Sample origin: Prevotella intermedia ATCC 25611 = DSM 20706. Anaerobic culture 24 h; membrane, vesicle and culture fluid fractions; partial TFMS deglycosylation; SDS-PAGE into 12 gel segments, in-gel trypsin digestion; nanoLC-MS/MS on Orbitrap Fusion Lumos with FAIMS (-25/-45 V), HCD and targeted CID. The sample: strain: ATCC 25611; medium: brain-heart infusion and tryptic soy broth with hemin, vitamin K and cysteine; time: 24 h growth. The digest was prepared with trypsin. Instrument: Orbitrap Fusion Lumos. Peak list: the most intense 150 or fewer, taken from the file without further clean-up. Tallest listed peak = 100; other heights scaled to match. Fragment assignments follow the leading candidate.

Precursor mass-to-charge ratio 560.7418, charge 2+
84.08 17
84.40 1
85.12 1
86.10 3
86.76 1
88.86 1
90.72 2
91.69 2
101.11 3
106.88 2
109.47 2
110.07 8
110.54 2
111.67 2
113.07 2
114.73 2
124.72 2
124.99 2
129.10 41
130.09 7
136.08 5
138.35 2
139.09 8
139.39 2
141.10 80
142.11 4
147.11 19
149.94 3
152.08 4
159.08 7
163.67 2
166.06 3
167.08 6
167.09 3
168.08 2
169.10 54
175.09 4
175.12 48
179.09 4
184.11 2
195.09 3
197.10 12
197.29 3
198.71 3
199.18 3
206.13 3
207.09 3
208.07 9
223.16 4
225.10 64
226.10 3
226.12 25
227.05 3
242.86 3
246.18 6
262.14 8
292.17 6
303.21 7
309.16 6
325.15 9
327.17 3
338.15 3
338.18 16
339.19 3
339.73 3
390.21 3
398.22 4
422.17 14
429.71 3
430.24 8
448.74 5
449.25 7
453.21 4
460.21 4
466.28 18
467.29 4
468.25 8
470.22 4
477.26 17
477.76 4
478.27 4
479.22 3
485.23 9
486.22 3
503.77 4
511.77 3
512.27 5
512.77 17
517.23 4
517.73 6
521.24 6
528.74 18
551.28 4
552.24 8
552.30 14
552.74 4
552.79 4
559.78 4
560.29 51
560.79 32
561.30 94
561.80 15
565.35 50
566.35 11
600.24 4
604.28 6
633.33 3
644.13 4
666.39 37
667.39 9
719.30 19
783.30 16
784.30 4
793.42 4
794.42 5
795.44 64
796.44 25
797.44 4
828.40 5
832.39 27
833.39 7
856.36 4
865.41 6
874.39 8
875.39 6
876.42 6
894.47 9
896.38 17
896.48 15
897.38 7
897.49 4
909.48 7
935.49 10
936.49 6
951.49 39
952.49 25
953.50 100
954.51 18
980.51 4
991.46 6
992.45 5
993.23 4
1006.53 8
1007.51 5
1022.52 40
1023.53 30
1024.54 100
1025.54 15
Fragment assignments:
ion	m/z
y1	147.11
y2	262.14
y3	422.17
y4	521.24
y6	783.30
y7	896.38
y8++	517.23
b2	225.10
b3	338.18
b4	453.21
b5	600.24
y1-H2O	129.10
y1-NH3	130.09
y5-CH4SO	604.28
y6-CH4SO	719.30
y7-CH4SO	832.39
y8-CH4SO++	485.23
b2-H2O	207.09
a2	197.10
prec-CH4SO++	528.74
immonium K-NH3	84.08
immonium L/I	86.10
immonium K	101.11
immonium H	110.07
b2 M+1	226.10
b3 M+1	339.19
y6 M+1	784.30
y7-CH4SO M+1	833.39
y7 M+1	897.38
Potential peptides:
- SHIDM[Oxidation]VC[Carbamidomethyl]DK (prob. 0.99)
PTMs: oxidation on M5 and carbamidomethylation on C7 | Precursor mass error: +0.1 ppm | Explained intensity: 20% | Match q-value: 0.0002 | Peptide ends: one end was not made by the enzyme | Order not fixed by the main ion series: none